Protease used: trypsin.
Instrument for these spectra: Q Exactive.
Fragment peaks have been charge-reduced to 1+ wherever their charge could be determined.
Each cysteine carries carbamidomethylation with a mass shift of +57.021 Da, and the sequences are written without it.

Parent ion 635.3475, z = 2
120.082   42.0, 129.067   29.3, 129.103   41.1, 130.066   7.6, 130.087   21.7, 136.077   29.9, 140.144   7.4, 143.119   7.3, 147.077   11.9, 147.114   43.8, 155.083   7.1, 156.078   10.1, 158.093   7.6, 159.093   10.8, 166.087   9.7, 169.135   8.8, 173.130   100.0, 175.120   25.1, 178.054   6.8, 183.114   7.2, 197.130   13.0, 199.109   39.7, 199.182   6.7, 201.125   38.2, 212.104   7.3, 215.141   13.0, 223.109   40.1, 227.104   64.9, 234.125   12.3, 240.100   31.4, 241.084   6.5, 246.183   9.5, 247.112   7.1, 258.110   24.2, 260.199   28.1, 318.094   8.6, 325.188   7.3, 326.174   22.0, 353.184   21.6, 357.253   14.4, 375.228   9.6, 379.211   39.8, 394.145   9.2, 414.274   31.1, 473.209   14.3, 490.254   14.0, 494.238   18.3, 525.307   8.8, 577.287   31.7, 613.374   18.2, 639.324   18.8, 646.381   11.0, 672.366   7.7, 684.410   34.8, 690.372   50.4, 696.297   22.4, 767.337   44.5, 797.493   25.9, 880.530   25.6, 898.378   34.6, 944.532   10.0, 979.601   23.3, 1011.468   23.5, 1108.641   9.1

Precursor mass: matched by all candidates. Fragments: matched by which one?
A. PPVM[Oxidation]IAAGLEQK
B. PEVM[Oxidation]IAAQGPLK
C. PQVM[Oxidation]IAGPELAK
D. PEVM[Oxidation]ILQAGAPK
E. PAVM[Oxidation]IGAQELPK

Answer: B (PEVM[Oxidation]IAAQGPLK). Counting the matched b and y ions gives 1 for A, 11 for B, 2 for C, 7 for D and 2 for E.

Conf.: 99%
Labelled peaks: 129.103: y(1)-18 | 130.087: y(1)-17 | 147.114: y(1) | 199.109: a(2) | 227.104: b(2) | 260.199: y(2) | 326.174: b(3) | 357.253: y(3) | 414.274: y(4) | 473.209: b(4) | 525.307: y(5)-17 | 613.374: y(6) | 639.324: b(6)-18 | 684.410: y(7) | 797.493: y(8) | 880.530: y(9)-64 | 944.532: y(9) | 979.601: y(10)-64 | 1108.641: y(11)-64